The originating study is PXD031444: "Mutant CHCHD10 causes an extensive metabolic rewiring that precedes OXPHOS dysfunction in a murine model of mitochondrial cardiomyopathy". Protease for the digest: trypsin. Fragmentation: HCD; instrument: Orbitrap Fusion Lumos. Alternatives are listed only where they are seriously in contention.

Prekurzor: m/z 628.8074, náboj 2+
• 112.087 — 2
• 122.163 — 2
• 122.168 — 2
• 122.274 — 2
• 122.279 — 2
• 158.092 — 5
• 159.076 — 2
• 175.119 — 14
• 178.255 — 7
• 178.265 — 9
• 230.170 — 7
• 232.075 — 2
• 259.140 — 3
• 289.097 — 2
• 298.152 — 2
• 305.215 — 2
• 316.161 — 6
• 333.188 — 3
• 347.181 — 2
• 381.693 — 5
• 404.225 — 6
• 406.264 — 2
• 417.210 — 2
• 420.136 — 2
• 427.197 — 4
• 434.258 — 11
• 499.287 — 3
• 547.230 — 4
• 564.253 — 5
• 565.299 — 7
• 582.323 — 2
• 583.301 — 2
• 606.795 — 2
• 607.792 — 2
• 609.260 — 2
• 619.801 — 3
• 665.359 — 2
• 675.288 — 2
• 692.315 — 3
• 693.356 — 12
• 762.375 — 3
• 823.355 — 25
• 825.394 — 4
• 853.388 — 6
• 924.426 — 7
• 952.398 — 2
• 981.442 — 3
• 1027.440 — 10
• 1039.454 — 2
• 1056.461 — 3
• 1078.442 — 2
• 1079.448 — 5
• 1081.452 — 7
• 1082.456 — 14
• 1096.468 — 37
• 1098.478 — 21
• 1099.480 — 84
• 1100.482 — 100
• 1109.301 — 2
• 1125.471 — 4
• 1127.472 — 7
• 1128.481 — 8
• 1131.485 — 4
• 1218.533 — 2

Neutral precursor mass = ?
Evaluating 2 × (m/z − 1.00728) gives 1255.600 Da.

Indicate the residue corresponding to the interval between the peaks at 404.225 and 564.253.
Subtraction gives 160.028, which matches the residue mass of cysteine (C) with carbamidomethylation (160.031).

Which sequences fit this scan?
- [TMTpro]-EMQC[Carbamidomethyl]AGTR 0.99

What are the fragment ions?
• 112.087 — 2 imm. R-NH3
• 122.163 — 2 n/a
• 122.168 — 2 n/a
• 122.274 — 2 n/a
• 122.279 — 2 n/a
• 158.092 — 5 y1-NH3+
• 159.076 — 2 n/a
• 175.119 — 14 y1+
• 178.255 — 7 n/a
• 178.265 — 9 n/a
• 230.170 — 7 n/a
• 232.075 — 2 n/a
• 259.140 — 3 y2-NH3+
• 289.097 — 2 internal C[Carbamidomethyl]AG
• 298.152 — 2 n/a
• 305.215 — 2 whole tag
• 316.161 — 6 y3-NH3+
• 333.188 — 3 y3+
• 347.181 — 2 n/a
• 381.693 — 5 n/a
• 404.225 — 6 y4+
• 406.264 — 2 a1+
• 417.210 — 2 n/a
• 420.136 — 2 internal MQC[Carbamidomethyl]
• 427.197 — 4 n/a
• 434.258 — 11 b1+
• 499.287 — 3 n/a
• 547.230 — 4 y5-NH3+
• 564.253 — 5 y5+
• 565.299 — 7 b2+
• 582.323 — 2 n/a
• 583.301 — 2 n/a
• 606.795 — 2 n/a
• 607.792 — 2 n/a
• 609.260 — 2 n/a
• 619.801 — 3 p-H2O++
• 665.359 — 2 a3+
• 675.288 — 2 y6-NH3+
• 692.315 — 3 y6+
• 693.356 — 12 b3+
• 762.375 — 3 n/a
• 823.355 — 25 y7+
• 825.394 — 4 a4+
• 853.388 — 6 b4+
• 924.426 — 7 b5+
• 952.398 — 2 n/a
• 981.442 — 3 b6+
• 1027.440 — 10 n/a
• 1039.454 — 2 n/a
• 1056.461 — 3 n/a
• 1078.442 — 2 n/a
• 1079.448 — 5 n/a
• 1081.452 — 7 n/a
• 1082.456 — 14 n/a
• 1096.468 — 37 n/a
• 1098.478 — 21 n/a
• 1099.480 — 84 n/a
• 1100.482 — 100 n/a
• 1109.301 — 2 n/a
• 1125.471 — 4 n/a
• 1127.472 — 7 n/a
• 1128.481 — 8 n/a
• 1131.485 — 4 n/a
• 1218.533 — 2 n/a

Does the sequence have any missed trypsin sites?
It has none.

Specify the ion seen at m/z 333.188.
m/z 333.188, ion y3+, the last 3 residues (GTR), charge 1+.